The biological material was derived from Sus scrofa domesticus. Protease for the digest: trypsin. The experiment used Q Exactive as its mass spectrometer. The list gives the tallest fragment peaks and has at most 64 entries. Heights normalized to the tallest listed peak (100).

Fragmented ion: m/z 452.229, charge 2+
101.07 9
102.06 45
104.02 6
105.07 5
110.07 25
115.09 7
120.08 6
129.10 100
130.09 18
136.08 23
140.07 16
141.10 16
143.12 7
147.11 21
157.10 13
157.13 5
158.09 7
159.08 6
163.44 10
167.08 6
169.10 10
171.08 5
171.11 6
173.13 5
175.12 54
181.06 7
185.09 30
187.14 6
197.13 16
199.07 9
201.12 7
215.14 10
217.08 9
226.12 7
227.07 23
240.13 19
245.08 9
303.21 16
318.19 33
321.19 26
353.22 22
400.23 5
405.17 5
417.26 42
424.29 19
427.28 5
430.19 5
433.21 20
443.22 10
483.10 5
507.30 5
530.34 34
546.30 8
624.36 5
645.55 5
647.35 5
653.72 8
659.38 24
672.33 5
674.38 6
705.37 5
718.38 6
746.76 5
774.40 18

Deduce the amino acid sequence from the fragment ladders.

The precursor's neutral mass is 902.443 Da, given m/z 452.229 and charge 2+.

For the y series, read from the C-terminus and start from water plus a proton (19.018):
y1 175.12: +156.10 = R
y2 303.21: +128.09 = K
y3 417.26: +114.05 = N
y4 546.30: +129.04 = E
y5 659.38: +113.08 = L/I
y6 774.40: +115.02 = D
Subtracting the last y ion from MH+: 129.05 = E

The assignment is EDLENKR, and calculation gives its mass as 902.446 Da. The masses do not tell L from I, so that choice is not read from the ladders.

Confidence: 0.99
Assigned peaks: {"y1": 175.12, "a1": 102.06, "y3": 417.26, "y5-H2O^2": 321.19, "y5": 659.38, "b2-H2O": 227.07, "y6": 774.40, "y2": 303.21, "precursor-H2O^2": 443.22, "a2": 217.08, "b2": 245.08, "y4": 546.30, "y1-NH3": 158.09, "y3-NH3": 400.23}